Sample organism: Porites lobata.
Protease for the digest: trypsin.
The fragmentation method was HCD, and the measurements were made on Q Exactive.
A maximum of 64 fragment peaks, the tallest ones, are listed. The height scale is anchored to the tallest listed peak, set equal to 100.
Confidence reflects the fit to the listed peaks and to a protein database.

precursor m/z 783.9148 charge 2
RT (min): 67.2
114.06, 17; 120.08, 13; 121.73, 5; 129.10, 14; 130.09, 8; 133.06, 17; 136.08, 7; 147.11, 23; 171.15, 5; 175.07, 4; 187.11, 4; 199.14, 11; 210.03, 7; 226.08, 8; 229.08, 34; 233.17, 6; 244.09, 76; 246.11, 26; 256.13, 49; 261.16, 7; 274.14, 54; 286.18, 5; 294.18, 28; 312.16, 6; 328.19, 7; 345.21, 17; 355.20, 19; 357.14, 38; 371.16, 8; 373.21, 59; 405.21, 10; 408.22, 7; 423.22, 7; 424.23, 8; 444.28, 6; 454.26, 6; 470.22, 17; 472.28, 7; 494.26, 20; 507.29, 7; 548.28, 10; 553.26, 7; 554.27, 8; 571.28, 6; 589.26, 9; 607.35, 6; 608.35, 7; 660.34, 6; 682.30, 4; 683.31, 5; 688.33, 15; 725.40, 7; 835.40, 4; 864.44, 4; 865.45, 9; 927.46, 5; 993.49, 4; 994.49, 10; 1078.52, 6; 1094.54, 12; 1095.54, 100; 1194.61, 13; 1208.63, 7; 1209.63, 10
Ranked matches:
* SSVVVPASDFAVFNK 99%
Formula: C72H111N17O22; Calculated monoisotopic mass: 1565.8090 Da; Precursor mass error: +3.9 ppm; Intensity explained: 51%; Bonds covered: 10 of 14; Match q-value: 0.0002; Protein match: Carbonic anhydrase (PLOB_00019838, A0ABN8NL57); Residues: 211-225; Organism: Porites lobata; Measured neutral mass: 1565.815 Da; Residues whose order the peaks leave open: P6-A7, S8-D9, F10-A11
What each peak is:
120.08	immonium F
129.10	y1-H2O+
130.09	y1-NH3+
147.11	y1+
171.15	int(VV-CO)
175.07	b2+
187.11	int(SV)
199.14	int(VV)
256.13	b3-H2O+
261.16	y2+
274.14	b3+
286.18	int(SVV)
345.21	a4+
355.20	b4-H2O+
371.16	int(PASD)
373.21	b4+
408.22	y3+
444.28	a5+
454.26	b5-H2O+
472.28	b5+
507.29	y4+
548.28	y10++
589.26	int(PASDFA)
725.40	y6+
927.46	y8+
1078.52	y10-NH3+
1095.54	y10+
1194.61	y11+